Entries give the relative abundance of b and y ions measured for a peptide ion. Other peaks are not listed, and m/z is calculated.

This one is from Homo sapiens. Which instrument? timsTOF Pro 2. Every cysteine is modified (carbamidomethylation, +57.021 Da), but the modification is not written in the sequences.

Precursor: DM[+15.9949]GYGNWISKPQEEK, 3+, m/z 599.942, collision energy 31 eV
263.070 58 b2
276.155 42 y2
320.091 35 b3
423.222 36 y7++
479.764 25 y8++
533.257 24 y4
540.176 28 b5
572.803 58 y9++
629.825 58 y10++
630.309 48 y5
654.219 27 b6
658.336 43 y11++
739.867 74 y12++
758.404 15 y6
768.378 100 y13++
840.298 25 b7
845.436 40 y7
958.520 29 y8
1144.600 18 y9

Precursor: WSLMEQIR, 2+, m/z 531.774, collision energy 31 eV
274.119 70 b2
387.203 100 b3
416.262 72 y3
545.304 73 y4
676.345 61 y5
876.461 80 y7

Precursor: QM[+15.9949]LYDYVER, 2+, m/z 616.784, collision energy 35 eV
566.293 80 y4
681.320 100 y5
844.384 58 y6
957.468 84 y7
1058.450 22 b8
1104.503 41 y8